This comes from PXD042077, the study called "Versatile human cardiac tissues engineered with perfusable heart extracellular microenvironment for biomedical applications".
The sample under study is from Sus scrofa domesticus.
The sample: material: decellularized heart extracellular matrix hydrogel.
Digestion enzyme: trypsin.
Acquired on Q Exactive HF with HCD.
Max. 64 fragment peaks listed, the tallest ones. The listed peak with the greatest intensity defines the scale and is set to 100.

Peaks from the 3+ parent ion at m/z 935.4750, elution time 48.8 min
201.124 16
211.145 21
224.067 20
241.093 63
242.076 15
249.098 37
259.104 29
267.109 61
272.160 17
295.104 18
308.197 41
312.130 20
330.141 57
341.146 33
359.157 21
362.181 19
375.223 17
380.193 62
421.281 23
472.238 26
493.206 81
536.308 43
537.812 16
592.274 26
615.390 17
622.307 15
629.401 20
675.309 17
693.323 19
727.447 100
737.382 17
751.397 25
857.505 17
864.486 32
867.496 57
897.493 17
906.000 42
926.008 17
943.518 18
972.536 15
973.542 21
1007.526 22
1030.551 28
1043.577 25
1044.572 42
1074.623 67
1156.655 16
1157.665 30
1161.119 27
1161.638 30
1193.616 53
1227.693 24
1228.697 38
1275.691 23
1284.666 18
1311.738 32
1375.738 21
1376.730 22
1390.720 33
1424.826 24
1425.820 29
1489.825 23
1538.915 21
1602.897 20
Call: [Carbamidomethyl]-NSAYVTWDPPIIDGGSPIINYVVEK 75%; alternatively another sequence or form 25%
Observed mass: 2803.403 Da
Labelled peaks:
| m/z | ion |
|---|---|
| 241.09 | b2-H2O |
| 242.08 | b2-NH3 |
| 259.10 | b2 |
| 308.20 | internal-PPI |
| 312.13 | b3-H2O |
| 330.14 | b3 |
| 375.22 | y3 |
| 421.28 | internal-PPII |
| 493.21 | b4 |
| 536.31 | internal-PPIID |
| 537.81 | y9++ |
| 592.27 | b5 |
| 675.31 | b6-H2O |
| 693.32 | b6 |
| 751.40 | y6 |
| 864.49 | y7 |
| 897.49 | y17-NH3++ |
| 906.00 | y17++ |
| 1074.62 | y9 |
| 1161.64 | y10 |
| 1275.69 | y12 |
| 1390.72 | y13 |